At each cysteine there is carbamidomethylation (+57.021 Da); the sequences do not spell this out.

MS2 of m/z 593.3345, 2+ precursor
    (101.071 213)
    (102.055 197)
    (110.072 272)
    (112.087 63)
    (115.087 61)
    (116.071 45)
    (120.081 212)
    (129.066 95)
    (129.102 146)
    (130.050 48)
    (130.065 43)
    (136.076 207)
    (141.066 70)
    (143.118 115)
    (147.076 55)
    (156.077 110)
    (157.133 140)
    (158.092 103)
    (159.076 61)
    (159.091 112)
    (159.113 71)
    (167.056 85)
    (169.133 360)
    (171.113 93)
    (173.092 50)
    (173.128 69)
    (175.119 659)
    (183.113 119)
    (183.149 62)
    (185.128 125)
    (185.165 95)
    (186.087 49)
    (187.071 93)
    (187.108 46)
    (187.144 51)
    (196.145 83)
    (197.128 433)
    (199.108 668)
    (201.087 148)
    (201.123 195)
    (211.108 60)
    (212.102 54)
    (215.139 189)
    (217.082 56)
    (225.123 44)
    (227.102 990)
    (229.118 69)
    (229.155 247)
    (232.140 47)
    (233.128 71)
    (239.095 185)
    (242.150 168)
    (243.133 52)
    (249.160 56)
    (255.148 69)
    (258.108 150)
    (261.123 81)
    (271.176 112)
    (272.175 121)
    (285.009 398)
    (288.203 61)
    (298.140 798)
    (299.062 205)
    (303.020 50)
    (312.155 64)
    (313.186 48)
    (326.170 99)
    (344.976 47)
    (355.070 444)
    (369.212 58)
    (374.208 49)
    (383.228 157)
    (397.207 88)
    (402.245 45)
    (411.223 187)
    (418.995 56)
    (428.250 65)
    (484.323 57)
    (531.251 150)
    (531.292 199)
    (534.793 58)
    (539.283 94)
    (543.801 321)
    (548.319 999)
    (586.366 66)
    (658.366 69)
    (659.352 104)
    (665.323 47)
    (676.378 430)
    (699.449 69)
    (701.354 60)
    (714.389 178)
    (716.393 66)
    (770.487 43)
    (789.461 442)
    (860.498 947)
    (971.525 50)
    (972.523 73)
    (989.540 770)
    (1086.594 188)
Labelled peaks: 175.12: y1; 288.20: y2; 548.32: y4; 676.38: y5; 789.46: y6; 860.50: y7; 989.54: y8; 1086.59: y9; 543.80: y9^2; 197.13: b2; 326.17: b3; 397.21: b4; 158.09: y1-NH3; 271.18: y2-NH3; 531.29: y4-NH3; 659.35: y5-NH3; 971.53: y8-H2O; 972.52: y8-NH3; 534.79: y9-H2O^2; 169.13: a2; 369.21: a4; 298.14: internal PEA; 313.19: internal ALQ; 374.21: internal PYL; 411.22: internal PEAL; 539.28: internal PEALQ; 101.07: imm(Q); 102.06: imm(E); 112.09: imm(R-NH3); 136.08: imm(Y)
Shortlist:
  VPEALQPYLR, almost certain, 99%
Modifications: none; Elemental formula: C55H88N14O15; Precursor mass error: -0.8 ppm; Intensity explained: 49%; Cleavages seen: 8 of 9; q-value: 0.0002
Likely interfering peptide: QLVDDGHDQALAILNR, charge 3, m/z 593.31; its peaks: 242.15: b2; 402.25: y3; 586.37: y5; 699.45: y6; 770.49: y7

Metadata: Origin (species): Synechococcus elongatus PCC 7942 = FACHB-805. Sample conditions: strain: PCC 7942; material: isolated thylakoid membranes; genotype: wild type; medium: BG11; treatment: growth light (40 µmol photons m-2 s-1); time: 14 days. The protease here was trypsin. Acquired on Q Exactive.